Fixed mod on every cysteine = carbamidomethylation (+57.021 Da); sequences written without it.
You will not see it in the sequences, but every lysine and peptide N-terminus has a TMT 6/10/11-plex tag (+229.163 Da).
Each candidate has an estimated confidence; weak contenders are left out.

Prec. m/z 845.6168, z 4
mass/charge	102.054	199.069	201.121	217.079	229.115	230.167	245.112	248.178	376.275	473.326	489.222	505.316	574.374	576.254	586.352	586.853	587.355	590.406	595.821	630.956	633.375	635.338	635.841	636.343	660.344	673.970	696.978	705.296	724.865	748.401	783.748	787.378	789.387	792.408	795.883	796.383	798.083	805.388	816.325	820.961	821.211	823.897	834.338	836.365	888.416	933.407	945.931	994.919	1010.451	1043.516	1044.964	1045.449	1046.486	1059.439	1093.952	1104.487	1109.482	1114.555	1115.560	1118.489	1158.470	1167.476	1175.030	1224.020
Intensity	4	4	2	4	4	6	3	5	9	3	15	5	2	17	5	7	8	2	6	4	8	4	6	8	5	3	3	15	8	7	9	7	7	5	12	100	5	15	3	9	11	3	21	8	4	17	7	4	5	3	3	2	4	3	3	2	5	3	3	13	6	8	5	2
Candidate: NSGSEEKEEES[+79.9663]EDESEIVEESPCGR
Confidence in the match: almost certain
Formula: C126[13C]8H214N33[15N]2O62PS
Calculated mass: 3378.4336 Da
Bonds covered: 12 of 24
Protein match: Nuclear receptor-binding protein 2 (nrbp2b, A0A8M9PXK2)
Residues: 9-33
Organism: Danio rerio
Stretches of unproven order: N1-K7, S11-D13, S15-E16, P22-R25
Fragment assignments: 834.338: y_7; 933.407: y_8; 576.254: y_5; 489.222: y_4; 705.296: y_6; 1118.489: b_16-98(2+); 724.865: b_9(2+); 1167.476: b_16(2+); 789.387: b_10(2+); 945.931: b_13-98(2+); 595.821: b_7(2+); 230.167: whole tag; 1158.470: b_16-18(2+); 660.344: b_8(2+); 1010.451: b_14-98(2+); 1175.030: b_17-98(2+); 102.054: imm(E); 994.919: b_13(2+); 1046.486: y_9; 888.416: b_12-98(2+); 1093.952: b_15-18(2+); 245.112: y_4(2+); 1059.439: b_14(2+); 823.897: b_11-98(2+); 816.325: y_7-18; 1224.020: b_17(2+)

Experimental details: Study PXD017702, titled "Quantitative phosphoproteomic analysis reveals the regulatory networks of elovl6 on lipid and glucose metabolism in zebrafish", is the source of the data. The sample is from Danio rerio. The sample: material: liver; extract: IMAC phosphopeptide enrichment; tmt mix: wild type and elovl6 knockout livers. Digestion was done with trypsin. Acquisition: HCD on Q Exactive Plus.